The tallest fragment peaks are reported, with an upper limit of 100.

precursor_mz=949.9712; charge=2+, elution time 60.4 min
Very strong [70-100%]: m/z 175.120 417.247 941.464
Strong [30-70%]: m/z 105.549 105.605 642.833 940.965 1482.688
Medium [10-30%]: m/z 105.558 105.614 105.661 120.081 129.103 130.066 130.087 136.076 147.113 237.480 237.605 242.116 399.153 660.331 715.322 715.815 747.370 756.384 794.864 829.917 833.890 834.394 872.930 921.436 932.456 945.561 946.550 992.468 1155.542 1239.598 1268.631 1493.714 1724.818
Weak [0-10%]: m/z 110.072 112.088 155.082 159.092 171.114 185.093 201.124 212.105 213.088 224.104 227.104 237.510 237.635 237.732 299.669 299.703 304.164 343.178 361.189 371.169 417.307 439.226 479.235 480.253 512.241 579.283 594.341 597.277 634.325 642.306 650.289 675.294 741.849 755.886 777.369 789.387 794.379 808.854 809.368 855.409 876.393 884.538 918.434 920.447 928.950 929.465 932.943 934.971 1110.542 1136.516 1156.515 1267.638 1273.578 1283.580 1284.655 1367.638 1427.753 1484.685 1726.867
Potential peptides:
1) GPSFPEPLREEQDLER (confidence 99%)
Mods: none
Share of listed intensity explained: 45%
Bonds covered: 11 of 15
Residues the ladder does not order: G1-P2, P5-E6, P7-R9
What each peak is: imm. R-NH3 = 112.088; imm. F = 120.081; b2 = 155.082; y1 = 175.120; int PS = 185.093; b3-H2O = 224.104; int PE = 227.104; b3 = 242.116; y2 = 304.164; b4-H2O = 371.169; y3 = 417.247; b6-H2O = 597.277; y10-NH3++ = 634.325; y10++ = 642.833; y5 = 660.331; b13++ = 741.849; y12-NH3++ = 747.370; y12++ = 755.886; y6 = 789.387; y14++ = 872.930; y7 = 918.434; prec-H2O++ = 940.965; prec-NH3++ = 941.464; b10 = 1110.542; b11 = 1239.598; y10-NH3 = 1267.638; y10 = 1284.655; b12 = 1367.638; b13 = 1482.688; y12-NH3 = 1493.714; b15 = 1724.818; y14-H2O = 1726.867

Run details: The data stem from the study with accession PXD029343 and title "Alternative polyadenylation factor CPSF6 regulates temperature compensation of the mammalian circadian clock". The biological source of the sample is Homo sapiens. The protease used was trypsin. Spectra were recorded on Q Exactive HF using HCD fragmentation.